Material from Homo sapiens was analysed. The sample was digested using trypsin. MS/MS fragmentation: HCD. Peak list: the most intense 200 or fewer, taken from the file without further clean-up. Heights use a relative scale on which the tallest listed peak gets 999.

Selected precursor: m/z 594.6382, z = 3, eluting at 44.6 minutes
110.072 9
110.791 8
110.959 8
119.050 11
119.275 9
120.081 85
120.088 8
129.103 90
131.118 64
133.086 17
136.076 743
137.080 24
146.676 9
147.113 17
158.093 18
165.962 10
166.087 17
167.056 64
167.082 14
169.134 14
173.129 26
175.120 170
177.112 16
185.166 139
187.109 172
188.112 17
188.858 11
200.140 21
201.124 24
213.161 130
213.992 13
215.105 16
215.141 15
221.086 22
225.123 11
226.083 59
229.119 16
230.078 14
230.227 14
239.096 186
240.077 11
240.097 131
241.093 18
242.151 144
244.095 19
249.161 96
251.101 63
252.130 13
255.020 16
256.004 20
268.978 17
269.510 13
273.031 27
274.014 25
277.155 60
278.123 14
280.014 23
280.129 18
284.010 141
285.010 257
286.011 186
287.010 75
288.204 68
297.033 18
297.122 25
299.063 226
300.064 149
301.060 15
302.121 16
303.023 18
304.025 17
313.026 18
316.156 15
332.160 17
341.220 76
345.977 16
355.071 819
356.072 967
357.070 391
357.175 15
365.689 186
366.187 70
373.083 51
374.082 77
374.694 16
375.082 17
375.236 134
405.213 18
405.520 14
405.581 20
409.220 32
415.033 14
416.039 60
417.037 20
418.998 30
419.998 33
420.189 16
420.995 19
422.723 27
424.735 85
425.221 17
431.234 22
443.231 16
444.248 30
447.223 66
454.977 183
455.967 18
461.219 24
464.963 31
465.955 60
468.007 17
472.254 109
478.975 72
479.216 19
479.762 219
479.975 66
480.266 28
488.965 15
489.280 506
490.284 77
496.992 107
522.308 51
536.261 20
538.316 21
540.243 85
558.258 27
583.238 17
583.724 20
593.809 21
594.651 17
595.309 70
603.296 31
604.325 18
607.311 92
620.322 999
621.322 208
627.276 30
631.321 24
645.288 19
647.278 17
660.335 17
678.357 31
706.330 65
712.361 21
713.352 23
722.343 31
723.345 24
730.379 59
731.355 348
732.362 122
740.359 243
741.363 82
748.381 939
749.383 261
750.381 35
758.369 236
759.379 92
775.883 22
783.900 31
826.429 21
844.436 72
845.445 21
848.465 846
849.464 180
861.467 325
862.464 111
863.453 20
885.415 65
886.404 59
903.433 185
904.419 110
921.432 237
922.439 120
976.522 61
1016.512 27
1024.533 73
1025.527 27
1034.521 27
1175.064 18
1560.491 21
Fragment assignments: 136.076 imm(Y) | 137.080 imm(Y) iso1 | 158.093 y1-17 | 173.129 int. SL-28 | 175.120 y1 | 200.140 int. AK | 201.124 int. SL | 226.083 b2-18 | 242.151 int. LQ | 244.095 b2 | 249.161 int. LY-28 | 277.155 int. LY | 288.204 y2 | 297.122 b3-18 | 365.689 y6-18^2 | 366.187 y6-18^2 iso1 | 374.694 y6^2 | 375.236 y3 | 405.213 int. YLQ | 422.723 y7-17^2 | 425.221 b4-18 | 431.234 y7^2 | 443.231 b4 | 444.248 int. KN[+0.9840]SL | 461.219 b8^2 | 472.254 y4-17 | 479.216 int. N[+0.9840]SLY | 489.280 y4 | 490.284 y4 iso1 | 540.243 b5-18 | 558.258 b5 | 603.296 y5-17 | 620.322 y5 | 621.322 y5 iso1 | 627.276 b6-18 | 645.288 b6 | 730.379 y6-18 | 731.355 y6-17 | 732.362 y6-17 iso1 | 740.359 b7-18 | 741.363 b7-18 iso1 | 748.381 y6 | 749.383 y6 iso1 | 750.381 y6 iso2 | 758.369 b7 | 759.379 b7 iso1 | 844.436 y7-17 | 845.445 y7-17 iso1 | 861.467 y7 | 862.464 y7 iso1 | 903.433 b8-18 | 904.419 b8-17 | 921.432 b8 | 922.439 b8 iso1 | 1016.512 b9-18 | 1024.533 y8 | 1025.527 y8 iso1 | 1034.521 b9
Top candidate: ENAKN[+0.9840]SLYLQMNSLR (prob. 0.99)
Modifications: deamidation on N5
Molecular formula: C75H124N22O26S
Calculated monoisotopic mass: 1780.8778 Da
Intensity explained: 48%
Backbone bonds with an ion: 12 of 14
Measured neutral mass: 1780.893 Da